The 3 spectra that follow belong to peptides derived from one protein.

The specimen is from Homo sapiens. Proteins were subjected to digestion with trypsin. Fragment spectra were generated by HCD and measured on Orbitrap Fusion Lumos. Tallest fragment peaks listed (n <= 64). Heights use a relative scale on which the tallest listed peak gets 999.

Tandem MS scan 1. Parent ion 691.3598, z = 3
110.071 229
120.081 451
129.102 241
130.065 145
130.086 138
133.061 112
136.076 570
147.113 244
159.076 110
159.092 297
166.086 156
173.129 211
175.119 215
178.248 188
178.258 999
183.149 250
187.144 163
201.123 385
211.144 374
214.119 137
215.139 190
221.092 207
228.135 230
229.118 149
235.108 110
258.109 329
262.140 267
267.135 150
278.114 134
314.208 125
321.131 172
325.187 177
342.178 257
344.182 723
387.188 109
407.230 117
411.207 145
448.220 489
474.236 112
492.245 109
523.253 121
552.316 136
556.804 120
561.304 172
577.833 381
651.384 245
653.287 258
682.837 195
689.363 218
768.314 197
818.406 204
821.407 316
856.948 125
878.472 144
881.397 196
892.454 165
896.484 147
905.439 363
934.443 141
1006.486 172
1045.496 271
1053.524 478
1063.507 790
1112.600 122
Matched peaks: 147.113 = y1 +K, 262.140 = y2 +D, 448.220 = y3 +W, 561.304 = y4 +I, 689.363 = y5 +Q, 818.406 = y6 +E, 905.439 = y7 +S, 1006.486 = y8 +T, 1063.507 = y9 +G, 682.837 = y12^2+ +STL, 228.135 = b3 +AGV, 342.178 = b4 +N, 552.316 = b6 +PL, 651.384 = b7 +V, 896.484 = b10 +GST, 129.102 = y1-H2O, 130.086 = y1-NH3, 1045.496 = y9-H2O, 523.253 = y9-H2O^2+, 856.948 = y16-H2O^2+, 878.472 = b10-H2O, 325.187 = internal NPL, 159.092 = imm. W
Top candidate: AGVNPLVGSTLGTSEQIWDK - very strong

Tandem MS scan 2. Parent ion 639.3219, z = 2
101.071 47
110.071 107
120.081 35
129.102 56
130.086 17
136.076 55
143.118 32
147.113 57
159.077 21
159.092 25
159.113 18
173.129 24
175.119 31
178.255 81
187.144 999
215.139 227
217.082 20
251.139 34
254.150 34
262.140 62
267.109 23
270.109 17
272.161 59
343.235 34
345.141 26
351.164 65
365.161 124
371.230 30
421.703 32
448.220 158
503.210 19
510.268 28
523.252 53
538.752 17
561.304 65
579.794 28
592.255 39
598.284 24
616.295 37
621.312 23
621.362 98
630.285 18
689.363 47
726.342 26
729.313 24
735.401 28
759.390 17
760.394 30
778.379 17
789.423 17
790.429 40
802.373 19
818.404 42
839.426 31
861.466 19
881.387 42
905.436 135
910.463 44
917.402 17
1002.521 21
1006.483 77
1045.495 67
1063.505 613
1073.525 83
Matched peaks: 147.113 = y1 +K, 262.140 = y2 +D, 448.220 = y3 +W, 561.304 = y4 +I, 689.363 = y5 +Q, 818.404 = y6 +E, 905.436 = y7 +S, 1006.483 = y8 +T, 1063.505 = y9 +G, 215.139 = b2 +TL, 272.161 = b3 +G, 129.102 = y1-H2O, 130.086 = y1-NH3, 1045.495 = y9-H2O, 523.252 = y9-H2O^2+, 579.794 = y10-H2O^2+, 254.150 = b3-H2O, 187.144 = a2, 159.077 = internal GT, 217.082 = internal SE, 345.141 = internal SEQ, 101.071 = imm. Q, 159.092 = imm. W
Top candidate: TLGTSEQIWDK - very strong

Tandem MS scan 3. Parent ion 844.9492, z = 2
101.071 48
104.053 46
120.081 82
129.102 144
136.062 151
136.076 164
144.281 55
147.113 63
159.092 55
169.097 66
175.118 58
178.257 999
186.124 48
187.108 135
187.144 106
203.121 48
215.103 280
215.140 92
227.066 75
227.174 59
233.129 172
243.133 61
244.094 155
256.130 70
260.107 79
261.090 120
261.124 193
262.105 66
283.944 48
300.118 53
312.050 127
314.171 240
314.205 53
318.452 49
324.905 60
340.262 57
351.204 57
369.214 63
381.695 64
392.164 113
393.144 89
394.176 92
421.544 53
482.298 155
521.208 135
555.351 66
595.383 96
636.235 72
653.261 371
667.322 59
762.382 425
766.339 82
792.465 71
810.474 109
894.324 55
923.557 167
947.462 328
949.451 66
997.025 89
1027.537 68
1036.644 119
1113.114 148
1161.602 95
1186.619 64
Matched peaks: 262.105 = y2 +EN, 393.144 = y3 +M, 653.261 = y5 +PY, 766.339 = y6 +L, 256.130 = b3 +SPA, 369.214 = b4 +L, 482.298 = b5 +L, 595.383 = b6 +L, 810.474 = b8 +SQ, 923.557 = b9 +L, 1036.644 = b10 +L, 244.094 = y2-H2O, 636.235 = y5-NH3, 351.204 = b4-H2O, 792.465 = b8-H2O, 340.262 = internal LLL, 392.164 = internal PYM, 521.208 = internal PYME, 101.071 = imm. Q, 104.053 = imm. M, 136.076 = imm. Y
Top candidate: SPALLLSQLLPYMEN - very strong

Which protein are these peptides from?
Dehydrogenase/reductase SDR family member 2, mitochondrial (DHRS2, Q13268).

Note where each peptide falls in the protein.
AGVNPLVGSTLGTSEQIWDK (121-140), TLGTSEQIWDK (130-140), SPALLLSQLLPYMEN (148-162).

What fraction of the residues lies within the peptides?
35 of 280 residues (12%).